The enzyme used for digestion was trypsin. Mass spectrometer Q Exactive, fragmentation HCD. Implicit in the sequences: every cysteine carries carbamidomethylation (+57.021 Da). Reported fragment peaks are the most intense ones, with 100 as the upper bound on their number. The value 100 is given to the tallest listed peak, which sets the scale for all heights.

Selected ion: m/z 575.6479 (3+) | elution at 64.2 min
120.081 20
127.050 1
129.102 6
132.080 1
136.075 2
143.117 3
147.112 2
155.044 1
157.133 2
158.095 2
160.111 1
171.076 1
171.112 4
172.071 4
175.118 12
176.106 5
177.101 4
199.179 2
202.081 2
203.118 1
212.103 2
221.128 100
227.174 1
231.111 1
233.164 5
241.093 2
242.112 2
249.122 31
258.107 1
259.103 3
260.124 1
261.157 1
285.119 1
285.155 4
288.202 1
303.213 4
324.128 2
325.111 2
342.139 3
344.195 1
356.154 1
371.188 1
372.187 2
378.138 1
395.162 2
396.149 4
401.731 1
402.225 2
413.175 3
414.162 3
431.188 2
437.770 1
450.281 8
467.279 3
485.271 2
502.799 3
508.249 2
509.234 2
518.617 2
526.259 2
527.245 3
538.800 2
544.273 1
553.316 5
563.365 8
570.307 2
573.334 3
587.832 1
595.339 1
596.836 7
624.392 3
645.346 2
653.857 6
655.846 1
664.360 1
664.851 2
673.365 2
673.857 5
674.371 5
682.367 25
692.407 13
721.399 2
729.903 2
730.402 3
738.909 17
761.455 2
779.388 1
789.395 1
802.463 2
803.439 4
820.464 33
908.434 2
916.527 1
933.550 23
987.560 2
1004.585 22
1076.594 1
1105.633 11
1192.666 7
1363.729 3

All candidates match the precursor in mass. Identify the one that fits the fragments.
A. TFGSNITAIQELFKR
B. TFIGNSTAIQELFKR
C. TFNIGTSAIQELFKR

B, namely TFIGNSTAIQELFKR. Looking at matched b and y ions, we get 14 for A, 19 for B and 14 for C.

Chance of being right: 99%
Assignments: {"y1+": 175.118, "y2+": 303.213, "y3+": 450.281, "y4+": 563.365, "y5+": 692.407, "y6+": 820.464, "y7+": 933.550, "y7++": 467.279, "y8+": 1004.585, "y8++": 502.799, "y9+": 1105.633, "y9++": 553.316, "y10+": 1192.666, "y10++": 596.836, "y11++": 653.857, "y12+": 1363.729, "y12++": 682.367, "y13++": 738.909, "b2+": 249.122, "y6-NH3+": 803.439, "y6-H2O++": 401.731, "y6-NH3++": 402.225, "y7-NH3+": 916.527, "y8-NH3+": 987.560, "y10-H2O++": 587.832, "y11-NH3++": 645.346, "y12-H2O++": 673.365, "y12-NH3++": 673.857, "y13-H2O++": 729.903, "y13-NH3++": 730.402, "b2-H2O+": 231.111, "b3-H2O+": 344.195, "a2+": 221.128, "internal IG-CO": 143.117, "internal IG": 171.112, "internal GN": 172.071, "internal NS": 202.081, "internal FI-CO": 233.164, "internal GNS-H2O": 241.093, "internal STA-H2O": 242.112, "internal QE": 258.107, "internal GNS": 259.103, "internal STA": 260.124, "internal FI": 261.157, "internal IGN": 285.155, "internal IQE": 371.188, "internal IGNS": 372.187, "immonium F": 120.081}